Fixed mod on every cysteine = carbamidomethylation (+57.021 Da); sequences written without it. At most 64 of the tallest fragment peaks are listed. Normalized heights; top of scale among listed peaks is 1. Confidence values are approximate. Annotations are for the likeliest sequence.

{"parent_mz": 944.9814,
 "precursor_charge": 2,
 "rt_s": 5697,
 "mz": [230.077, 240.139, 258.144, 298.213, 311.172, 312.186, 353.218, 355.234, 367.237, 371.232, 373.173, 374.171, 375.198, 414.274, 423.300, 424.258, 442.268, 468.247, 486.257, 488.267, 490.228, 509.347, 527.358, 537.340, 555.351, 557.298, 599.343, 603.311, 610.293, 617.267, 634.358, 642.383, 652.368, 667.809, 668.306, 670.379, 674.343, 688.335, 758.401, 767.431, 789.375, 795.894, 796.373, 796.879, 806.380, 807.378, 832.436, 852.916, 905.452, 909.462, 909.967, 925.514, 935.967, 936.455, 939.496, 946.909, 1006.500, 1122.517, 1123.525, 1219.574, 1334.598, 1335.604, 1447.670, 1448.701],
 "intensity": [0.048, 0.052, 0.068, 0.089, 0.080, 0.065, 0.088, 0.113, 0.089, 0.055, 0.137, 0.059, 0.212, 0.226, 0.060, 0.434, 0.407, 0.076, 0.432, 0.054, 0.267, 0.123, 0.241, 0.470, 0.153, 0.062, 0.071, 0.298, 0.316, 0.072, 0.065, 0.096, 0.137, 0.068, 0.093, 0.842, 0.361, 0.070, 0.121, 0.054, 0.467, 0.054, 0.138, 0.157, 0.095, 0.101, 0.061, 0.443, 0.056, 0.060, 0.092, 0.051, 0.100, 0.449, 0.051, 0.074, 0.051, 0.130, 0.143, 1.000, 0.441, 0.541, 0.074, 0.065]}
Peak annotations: 375.198 = y3 | 490.228 = y4 | 603.311 = y5 | 674.343 = y6 | 789.375 = y7 | 936.455 = y8 | 1122.517 = y9 | 1219.574 = y10 | 610.293 = y10++ | 1334.598 = y11 | 667.809 = y11++ | 1447.670 = y12 | 796.373 = y14++ | 852.916 = y15++ | 909.462 = y16++ | 298.213 = b3 | 355.234 = b4 | 442.268 = b5 | 555.351 = b6 | 670.379 = b7 | 767.431 = b8 | 424.258 = b5-H2O | 537.340 = b6-H2O | 652.368 = b7-H2O | 414.274 = a5 | 527.358 = a6 | 642.383 = a7 | 935.967 = parent-H2O++ | 258.144 = int(LGS) | 371.232 = int(LLGS) | 373.173 = int(GSID) | 668.306 = y11++ iso1 | 796.879 = y14++ iso1 | 909.967 = y16++ iso1 | 1123.525 = y9 iso1 | 1335.604 = y11 iso1
Peptide matches:
1. ALLGSIDPWFDALDERA | 0.99
Monoisotopic mass: 1887.9367 Da; Matched intensity: 80%; Backbone bonds with an ion: 14 of 16; Precursor neutral mass: 1887.948 Da

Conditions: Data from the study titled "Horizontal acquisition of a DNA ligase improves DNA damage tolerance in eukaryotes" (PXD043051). Taxonomy: Adineta vaga. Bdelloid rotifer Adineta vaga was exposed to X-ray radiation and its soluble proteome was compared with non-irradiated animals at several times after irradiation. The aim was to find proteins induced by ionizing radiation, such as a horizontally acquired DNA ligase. The sample: material: whole animal soluble protein extract. The proteins underwent trypsin digestion. The instrument in this experiment was timsTOF Pro.